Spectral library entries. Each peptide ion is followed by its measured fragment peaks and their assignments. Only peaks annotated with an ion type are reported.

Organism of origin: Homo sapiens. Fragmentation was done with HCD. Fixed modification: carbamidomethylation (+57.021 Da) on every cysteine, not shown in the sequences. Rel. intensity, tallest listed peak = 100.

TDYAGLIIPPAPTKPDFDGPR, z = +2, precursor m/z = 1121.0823
(136.076 | 3) (imm Y) / (175.119 | 2) (y1) / (217.082 | 2) (b2) / (242.150 | 3) (internal AGL) / (266.150 | 5) (internal PPA) / (284.197 | 3) (internal GLI) / (292.129 | 2) (internal YAG) / (329.193 | 48) (y3)
(355.233 | 7) (internal AGLI) / (380.144 | 9) (b3) / (405.214 | 6) (internal YAGL) / (407.155 | 3) (internal DYAG) / (480.207 | 3) (a5) / (490.191 | 6) (b5-H2O) / (508.203 | 12) (b5) / (565.282 | 3) (y10++)
(591.287 | 12) (y5) / (592.343 | 6) (internal PPAPTK) / (593.293 | 13) (a6) / (603.277 | 12) (b6-H2O) / (621.287 | 36) (b6) / (649.325 | 2) (y12++) / (649.828 | 3) (y12++ isotope) / (689.346 | 4) (y13-NH3++)
(697.855 | 36) (y13++) / (706.374 | 6) (a7) / (716.360 | 5) (b7-H2O) / (734.372 | 15) (b7) / (803.368 | 6) (y7) / (847.447 | 3) (b8) / (1129.562 | 8) (y10) / (1200.596 | 5) (y11)
(1297.652 | 13) (y12) / (1376.695 | 6) (y13-H2O) / (1377.689 | 6) (y13-NH3) / (1394.705 | 100) (y13) / (1507.787 | 12) (y14) / (1620.863 | 5) (y15)
Reliability: 0.99

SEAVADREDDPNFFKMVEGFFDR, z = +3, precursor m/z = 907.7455
(102.055 | 13) (imm E) / (104.053 | 8) (imm M) / (120.081 | 100) (imm F) / (175.119 | 56) (y1) / (189.087 | 12) (a2) / (212.102 | 29) (internal PN) / (217.082 | 13) (b2) / (276.169 | 13) (internal FK)
(288.118 | 13) (b3) / (564.780 | 13) (y9++) / (641.303 | 39) (y5) / (711.843 | 12) (y11++) / (770.340 | 38) (y6) / (817.393 | 57) (y13++) / (869.414 | 45) (y7) / (926.898 | 10) (b16++)
(973.411 | 8) (b9) / (1000.449 | 71) (y8) / (1088.443 | 91) (b10) / (1128.539 | 34) (y9)
Reliability: 0.99

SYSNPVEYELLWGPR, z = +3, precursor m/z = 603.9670
(136.076 | 29) (imm Y) / (159.092 | 31) (imm W) / (169.134 | 13) (internal PV-CO) / (175.119 | 9) (y1) / (197.129 | 3) (internal PV) / (202.083 | 3) (internal SN) / (223.108 | 44) (a2) / (249.626 | 6) (y4-NH3++)
(251.103 | 14) (b2) / (255.145 | 5) (y2-NH3) / (258.140 | 2) (y4++) / (265.118 | 7) (internal EY-CO) / (272.171 | 10) (y2) / (293.114 | 9) (internal EY) / (299.134 | 2) (internal SNP) / (312.166 | 7) (y3-NH3)
(326.170 | 14) (internal PVE) / (329.193 | 69) (y3) / (398.202 | 2) (internal SNPV) / (434.165 | 8) (b4-H2O) / (452.178 | 6) (b4) / (489.234 | 5) (internal PVEY) / (498.245 | 9) (y4-NH3) / (515.273 | 100) (y4)
(549.233 | 5) (b5) / (618.273 | 9) (internal PVEYE) / (628.356 | 46) (y5) / (648.298 | 3) (b6) / (679.858 | 2) (y11++) / (741.440 | 38) (y6) / (759.327 | 3) (b7-H2O) / (777.342 | 8) (b7)
(870.487 | 14) (y7) / (923.389 | 5) (b8-NH3) / (940.411 | 5) (b8) / (1033.549 | 13) (y8) / (1051.440 | 7) (b9-H2O) / (1052.427 | 5) (b9-NH3) / (1069.450 | 7) (b9) / (1162.582 | 19) (y9)
(1182.533 | 2) (b10)
Reliability: 0.99

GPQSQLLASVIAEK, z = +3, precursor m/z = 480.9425
(127.087 | 6) (a2) / (129.103 | 22) (y1-H2O) / (130.087 | 9) (y1-NH3) / (147.113 | 18) (y1) / (155.082 | 6) (b2) / (157.134 | 6) (internal LA-CO) / (159.113 | 11) (internal SV-CO) / (185.130 | 8) (internal LA)
(187.109 | 9) (internal SV) / (216.099 | 7) (internal QS) / (226.119 | 16) (internal PQ) / (258.146 | 25) (y2-H2O) / (276.156 | 16) (y2) / (283.141 | 16) (b3) / (300.192 | 7) (internal SVI) / (329.184 | 8) (y3-H2O)
(347.194 | 45) (y3) / (352.165 | 9) (b4-H2O) / (370.171 | 10) (b4) / (371.232 | 10) (internal LASV) / (441.212 | 6) (internal PQSQ) / (442.268 | 7) (y4-H2O) / (460.278 | 60) (y4) / (498.232 | 34) (b5)
(559.346 | 20) (y5) / (583.322 | 7) (a6) / (593.305 | 25) (b6-H2O) / (594.292 | 23) (b6-NH3) / (611.318 | 54) (b6) / (646.379 | 66) (y6) / (699.407 | 14) (y7-H2O) / (717.417 | 100) (y7)
(724.401 | 6) (b7) / (830.502 | 14) (y8)
Reliability: 0.99

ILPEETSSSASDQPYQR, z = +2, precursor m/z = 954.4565
(175.120 | 13) (y1) / (199.109 | 6) (internal PE-CO) / (199.181 | 19) (a2) / (227.103 | 32) (internal PE) / (227.177 | 4) (b2) / (303.179 | 4) (y2) / (356.146 | 39) (internal PEE) / (457.192 | 17) (internal PEET)
(563.297 | 52) (y4) / (691.354 | 33) (y5) / (806.378 | 8) (y6) / (832.369 | 16) (y15-H2O++) / (832.868 | 19) (y15-NH3++) / (841.372 | 100) (y15++) / (893.407 | 39) (y7) / (964.451 | 15) (y8)
(1051.479 | 22) (y9) / (1138.516 | 17) (y10) / (1225.550 | 23) (y11) / (1326.592 | 30) (y12) / (1455.652 | 16) (y13) / (1681.749 | 7) (y15)
Reliability: 0.99